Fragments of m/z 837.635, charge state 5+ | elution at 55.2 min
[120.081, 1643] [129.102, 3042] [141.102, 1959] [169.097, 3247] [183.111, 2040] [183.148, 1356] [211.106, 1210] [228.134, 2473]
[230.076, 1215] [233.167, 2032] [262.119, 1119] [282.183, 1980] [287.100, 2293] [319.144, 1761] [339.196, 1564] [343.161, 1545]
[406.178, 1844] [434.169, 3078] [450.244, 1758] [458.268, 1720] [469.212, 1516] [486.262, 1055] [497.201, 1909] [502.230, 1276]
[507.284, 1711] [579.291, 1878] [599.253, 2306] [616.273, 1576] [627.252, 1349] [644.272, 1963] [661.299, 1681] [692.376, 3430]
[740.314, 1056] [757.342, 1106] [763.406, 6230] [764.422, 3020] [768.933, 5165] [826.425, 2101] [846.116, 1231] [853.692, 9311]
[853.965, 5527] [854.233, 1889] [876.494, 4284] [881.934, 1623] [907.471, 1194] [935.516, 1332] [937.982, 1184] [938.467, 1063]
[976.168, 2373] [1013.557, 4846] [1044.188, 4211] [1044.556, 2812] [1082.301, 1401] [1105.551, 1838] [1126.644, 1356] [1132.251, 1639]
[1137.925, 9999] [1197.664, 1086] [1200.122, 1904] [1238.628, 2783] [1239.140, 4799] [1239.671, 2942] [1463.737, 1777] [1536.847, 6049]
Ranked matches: {"LNDGNFIPALGFGTYKPEEVNENKPLEAIHLALEAGFR": "90%"}
Formula: C191H291N49O57; Theoretical neutral mass: 4183.1378 Da; Matched intensity: 43%; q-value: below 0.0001; Protein: Aldo-keto reductase family 1, member C19 (Akr1c19, G3X9Y6); Protein's organism: Mus musculus; Neutral mass: 4183.139 Da; Residues the ladder does not order: L1-N2, G4-F6, I7-K16, P17-K24, P25-E27, A35-R38
Annotated peaks:
mz,ion
120.081,imm(F)
211.106,b2-NH3
228.134,b2
262.119,int. GFG
282.183,int. IPA
287.100,int. NDG
343.161,b3
434.169,int. DGNF
450.244,y4
469.212,int. FGTY
497.201,b5-NH3
507.284,y9 2+
579.291,y5
644.272,b6-NH3
661.299,b6
692.376,y6
757.342,b7-NH3
763.406,y7
768.933,y14 2+
876.494,y8
1013.557,y9
1126.644,y10
1197.664,y11
1238.628,y22 2+
1239.140,y22 2+ isotope
1536.847,y14

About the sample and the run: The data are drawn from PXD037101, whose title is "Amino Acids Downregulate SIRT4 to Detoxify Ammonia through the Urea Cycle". Species sampled: Mus musculus. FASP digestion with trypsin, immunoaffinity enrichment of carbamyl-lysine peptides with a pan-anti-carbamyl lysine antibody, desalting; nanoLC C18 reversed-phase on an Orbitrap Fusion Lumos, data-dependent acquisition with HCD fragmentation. Recorded for this sample: material: liver; extract: carbamyl-lysine peptide immunoenrichment. The digestion used trypsin. Acquired on Orbitrap Fusion Lumos with HCD.